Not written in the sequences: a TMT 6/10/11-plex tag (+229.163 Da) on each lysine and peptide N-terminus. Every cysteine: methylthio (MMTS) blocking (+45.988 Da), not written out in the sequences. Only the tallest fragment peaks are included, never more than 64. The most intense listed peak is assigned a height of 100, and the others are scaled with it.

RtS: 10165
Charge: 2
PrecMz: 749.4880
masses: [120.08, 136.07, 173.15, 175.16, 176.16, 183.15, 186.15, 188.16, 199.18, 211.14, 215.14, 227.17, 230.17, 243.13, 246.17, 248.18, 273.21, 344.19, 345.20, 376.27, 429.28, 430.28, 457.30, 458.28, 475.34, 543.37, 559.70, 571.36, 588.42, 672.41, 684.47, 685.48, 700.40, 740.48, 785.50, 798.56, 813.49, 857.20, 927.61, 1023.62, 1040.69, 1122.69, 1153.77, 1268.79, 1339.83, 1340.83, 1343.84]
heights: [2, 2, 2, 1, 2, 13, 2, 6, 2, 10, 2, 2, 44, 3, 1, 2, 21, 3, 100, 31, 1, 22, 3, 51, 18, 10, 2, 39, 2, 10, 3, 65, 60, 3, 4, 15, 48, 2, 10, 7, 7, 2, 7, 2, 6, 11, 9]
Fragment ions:
- 376.27: y1 +K
- 475.34: y2 +V
- 588.42: y3 +I
- 685.48: y4 +P
- 798.56: y5 +L
- 927.61: y6 +E
- 1040.69: y7 +L
- 1153.77: y8 +L
- 345.20: b1 +D
- 458.28: b2 +L
- 571.36: b3 +L
- 700.40: b4 +E
- 813.49: b5 +L
- 1023.62: b7 +PI
- 1122.69: b8 +V
- 430.28: a2
- 543.37: a3
- 672.41: a4
- 785.50: a5
- 740.48: parent-18^2+
- 183.15: internal-LP-28
- 199.18: internal-LL-28
- 211.14: internal-LP
- 215.14: internal-LE-28
- 227.17: internal-LL
- 243.13: internal-LE
- 230.17: tag ion
Candidate: DLLELPIVK (confidence 0.90)
Modified residues: only the fixed ones; Formula: C65[13C]8H126N12[15N]2O18; Monoisotopic mass: 1496.9584 Da; Precursor error: +2.1 ppm; Explained intensity: 88%; Cleavages seen: 8 of 8; Protein match: Nuclear pore complex protein Nup98-Nup96 (Nup98, P49793); Observed mass: 1496.961 Da; Order not fixed by the main ion series: none

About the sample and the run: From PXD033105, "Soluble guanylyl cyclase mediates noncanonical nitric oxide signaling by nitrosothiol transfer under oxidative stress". Organisms in this study: Mus musculus and Rattus norvegicus. The protein sample was treated with trypsin for digestion. Instrument of acquisition: Q Exactive HF.